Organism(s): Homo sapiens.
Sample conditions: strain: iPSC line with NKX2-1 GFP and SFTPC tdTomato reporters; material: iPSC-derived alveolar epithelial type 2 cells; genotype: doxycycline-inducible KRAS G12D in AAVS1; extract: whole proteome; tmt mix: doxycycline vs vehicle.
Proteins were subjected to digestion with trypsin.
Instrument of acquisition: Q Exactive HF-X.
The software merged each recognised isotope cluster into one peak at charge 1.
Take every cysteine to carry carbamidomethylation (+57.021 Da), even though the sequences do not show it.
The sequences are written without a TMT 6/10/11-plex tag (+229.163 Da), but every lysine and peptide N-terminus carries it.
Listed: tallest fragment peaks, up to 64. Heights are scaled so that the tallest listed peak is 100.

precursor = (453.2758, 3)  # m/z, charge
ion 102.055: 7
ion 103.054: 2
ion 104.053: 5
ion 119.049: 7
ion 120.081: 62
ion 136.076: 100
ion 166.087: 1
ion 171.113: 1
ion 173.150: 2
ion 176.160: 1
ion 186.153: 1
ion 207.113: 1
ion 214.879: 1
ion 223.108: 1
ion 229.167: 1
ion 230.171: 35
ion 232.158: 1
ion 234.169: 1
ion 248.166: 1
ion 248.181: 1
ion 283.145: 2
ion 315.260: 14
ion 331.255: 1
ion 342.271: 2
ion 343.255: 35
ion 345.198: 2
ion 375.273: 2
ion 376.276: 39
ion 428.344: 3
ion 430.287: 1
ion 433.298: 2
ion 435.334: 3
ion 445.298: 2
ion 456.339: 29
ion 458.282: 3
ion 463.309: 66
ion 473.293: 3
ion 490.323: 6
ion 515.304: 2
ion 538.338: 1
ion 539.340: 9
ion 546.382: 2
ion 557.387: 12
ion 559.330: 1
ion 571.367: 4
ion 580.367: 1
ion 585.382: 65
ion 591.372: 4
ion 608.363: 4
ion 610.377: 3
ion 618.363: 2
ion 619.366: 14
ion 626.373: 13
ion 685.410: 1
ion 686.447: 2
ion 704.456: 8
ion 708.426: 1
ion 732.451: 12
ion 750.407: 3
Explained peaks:
immonium Y	136.076
y2	463.309
b3	585.382
immonium F	120.081
y1	376.276
cleaved tag	230.171
b1	343.255
b2	456.339
a1	315.260
y3	626.373
a3	557.387
b4	732.451
a4	704.456
immonium E	102.055
y3-H2O	608.363
a2	428.344
y2-H2O	445.298
y2²⁺	232.158
Proposed peptide: ILEFYSK, secure
Modified residues: only the fixed ones
Molecular formula: C60[13C]8H106N10[15N]2O16
Calculated mass: 1356.8059 Da
Intensity explained: 82%
Backbone bonds with an ion: 6 of 6
Protein match: Protein O-GlcNAcase (OGA, O60502)
Position in protein: 887-893
Measured neutral mass: 1356.806 Da
Order not shown by the fragments: none